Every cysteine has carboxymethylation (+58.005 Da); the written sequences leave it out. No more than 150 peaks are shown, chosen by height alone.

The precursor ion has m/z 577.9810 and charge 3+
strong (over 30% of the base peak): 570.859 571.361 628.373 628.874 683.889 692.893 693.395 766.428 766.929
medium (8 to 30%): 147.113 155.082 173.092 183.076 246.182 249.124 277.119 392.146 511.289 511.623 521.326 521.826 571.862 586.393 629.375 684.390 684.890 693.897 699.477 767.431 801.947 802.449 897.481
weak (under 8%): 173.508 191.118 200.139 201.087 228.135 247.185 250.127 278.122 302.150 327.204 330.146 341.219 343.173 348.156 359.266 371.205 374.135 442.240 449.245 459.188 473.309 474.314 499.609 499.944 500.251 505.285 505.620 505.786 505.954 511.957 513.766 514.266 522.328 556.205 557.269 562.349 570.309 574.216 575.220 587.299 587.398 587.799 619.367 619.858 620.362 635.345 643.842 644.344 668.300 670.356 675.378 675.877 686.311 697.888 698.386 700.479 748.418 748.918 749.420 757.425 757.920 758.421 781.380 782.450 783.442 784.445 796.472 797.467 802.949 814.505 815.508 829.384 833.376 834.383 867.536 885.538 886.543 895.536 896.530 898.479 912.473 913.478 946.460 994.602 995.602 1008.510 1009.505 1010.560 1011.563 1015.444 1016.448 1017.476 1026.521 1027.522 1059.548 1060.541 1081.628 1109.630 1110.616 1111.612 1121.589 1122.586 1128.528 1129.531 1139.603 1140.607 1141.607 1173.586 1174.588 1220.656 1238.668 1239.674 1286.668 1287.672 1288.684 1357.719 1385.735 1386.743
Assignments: y1 147.113; a2 173.092; b2-H2O 183.076; int. LN-CO 200.139; b2 201.087; int. LN 228.135; y2 246.182; y2 iso1 247.185; int. FE-CO 249.124; int. FE-CO iso1 250.127; int. FE 277.119; int. FE iso1 278.122; int. NLV 327.204; b3-H2O 330.146; int. LLN 341.219; int. RAD 343.173; b3 348.156; y3 359.266; int. DVR 371.205; int. FED-H2O 374.135; int. FED 392.146; int. DVRA 442.240; b4-H2O 459.188; y4 473.309; y4 iso1 474.314; int. EDVR 500.251; y13^3 511.289; y13^3 iso1 511.623; y13^3 iso2 511.957; y9^2 521.326; y9^2 iso1 521.826; y9^2 iso2 522.328; y10-NH3^2 562.349; y10^2 570.859; y10^2 iso1 571.361; y10^2 iso2 571.862; b5-H2O 574.216; b5-H2O iso1 575.220; y5 586.393; y5 iso1 587.398; y11-H2O^2 619.367; y11-NH3^2 619.858; y11-NH3^2 iso1 620.362; y11^2 628.373; y11^2 iso1 628.874; y11^2 iso2 629.375; y12-H2O^2 683.889; y12-H2O^2 iso1 684.390; y12-H2O^2 iso2 684.890; y12^2 692.893; y12^2 iso1 693.395; y12^2 iso2 693.897; y6 699.477; y6 iso1 700.479; y13-H2O^2 757.425; y13-NH3^2 757.920; y13-NH3^2 iso1 758.421; y13^2 766.428; y13^2 iso1 766.929; y13^2 iso2 767.431; y14^2 801.947; y14^2 iso1 802.449; y14^2 iso2 802.949; y7 814.505; y7 iso1 815.508; b7-H2O 829.384; y8-H2O 867.536; y8 885.538; y8 iso1 886.543; b9-H2O 1015.444; b9-H2O iso1 1016.448; b10-H2O 1128.528; b10-H2O iso1 1129.531
Proposed peptides:
- EAFEDVRADLLNLVK	high
Modified residues: none; Share of listed intensity explained: 81%; From protein: BPI fold containing family B member 1 (BPIFB1, A0A4X1T1S8); Residues: 201-215; Observed mass: 1730.921 Da; Residues the ladder does not order: none

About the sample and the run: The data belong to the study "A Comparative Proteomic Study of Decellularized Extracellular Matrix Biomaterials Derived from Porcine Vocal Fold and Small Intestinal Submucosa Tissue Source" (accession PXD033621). The sample derives from Sus scrofa. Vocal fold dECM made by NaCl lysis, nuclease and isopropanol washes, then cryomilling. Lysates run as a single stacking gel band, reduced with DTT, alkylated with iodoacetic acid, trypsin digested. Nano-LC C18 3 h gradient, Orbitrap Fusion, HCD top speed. The proteins had been digested by trypsin. The instrument used was Orbitrap Fusion.